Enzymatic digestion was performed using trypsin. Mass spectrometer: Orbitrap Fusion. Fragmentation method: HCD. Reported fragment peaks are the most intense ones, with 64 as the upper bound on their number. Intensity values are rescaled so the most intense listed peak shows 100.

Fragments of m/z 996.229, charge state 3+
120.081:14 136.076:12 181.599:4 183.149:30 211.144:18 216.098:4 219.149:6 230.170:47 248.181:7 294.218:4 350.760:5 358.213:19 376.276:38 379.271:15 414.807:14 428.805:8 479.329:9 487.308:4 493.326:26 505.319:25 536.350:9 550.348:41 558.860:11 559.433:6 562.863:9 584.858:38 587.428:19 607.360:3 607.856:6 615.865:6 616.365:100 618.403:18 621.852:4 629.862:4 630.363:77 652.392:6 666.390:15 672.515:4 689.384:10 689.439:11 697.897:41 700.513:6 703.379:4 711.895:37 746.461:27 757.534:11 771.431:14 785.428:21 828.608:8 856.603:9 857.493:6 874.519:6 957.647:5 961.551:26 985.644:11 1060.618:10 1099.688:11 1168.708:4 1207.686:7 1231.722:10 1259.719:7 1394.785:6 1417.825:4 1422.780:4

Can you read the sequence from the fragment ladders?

The uncharged mass of the precursor at m/z 996.229 (3+) is 2985.665 Da.

y ladder as read from the C-terminus, with water plus a proton (19.018) as the base:
y1 376.276: +357.258 = K(+229.16)
y2 505.319: +129.043 = E
y3 618.403: +113.084 = L/I
y4 689.439: +71.036 = A
y5 746.461: +57.022 = G
y6 874.519: +128.058 = Q
y7 961.551: +87.032 = S
y8 1060.618: +99.067 = V
y9 1207.686: +147.068 = F
y11 1417.825: +210.139 = maybe L/I + P; order not shown
Step from the final y ion to the whole peptide (MH+): 1568.85 = residues left unassigned

The b ions, taken from the N-terminus, build up from a proton (1.007):
b1 587.428: +586.421 = K(+229.16) with the terminal +229.16
b2 700.513: +113.085 = L/I
b3 757.534: +57.021 = G
b4 856.603: +99.069 = V
b5 985.644: +129.041 = E
b6 1099.688: +114.044 = N
b7 1259.719: +160.031 = C(+57.02)
b8 1422.780: +163.061 = Y

Given the precursor mass, the b ion at 1422.780 and the y ion at 1417.825 break bonds that are 147.07 apart: F

These singly charged ions give only part of the sequence: [TMT6plex]-K[TMT6plex]LGVENC[Carbamidomethyl]YF[210.139 Da]FVSQGALEK[TMT6plex]. L = Leu or Ile.

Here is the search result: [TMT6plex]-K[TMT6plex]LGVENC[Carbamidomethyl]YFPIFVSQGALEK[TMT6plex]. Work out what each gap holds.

Gap 210.139 -> PI (210.137)
The peptide's calculated mass is 2985.661 Da.

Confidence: 99%
Fragment assignments: b7^2 = 630.36, cleaved tag = 230.17, b6^2 = 550.35, y1 = 376.28, b8^2 = 711.90, int. PI-28 = 183.15, y5 = 746.46, y7 = 961.55, b5^2 = 493.33, y2 = 505.32, b9^2 = 785.43, int. FPI = 358.21, b1 = 587.43, y3 = 618.40, int. PI = 211.14, b3^2 = 379.27, Imm-F = 120.08, Imm-Y = 136.08, b6 = 1099.69, b5 = 985.64, b3 = 757.53, y4 = 689.44, y8 = 1060.62, a7 = 1231.72, b4 = 856.60, b4^2 = 428.81, a4 = 828.61, y9 = 1207.69, b7 = 1259.72, a8 = 1394.79, a1 = 559.43, y6 = 874.52, y6-17 = 857.49, b2 = 700.51, b2^2 = 350.76, a5 = 957.65, b1^2 = 294.22, y11 = 1417.83, a2 = 672.52, int. SQ = 216.10, y2-18 = 487.31, b7-17^2 = 621.85, b8-17^2 = 703.38, b8 = 1422.78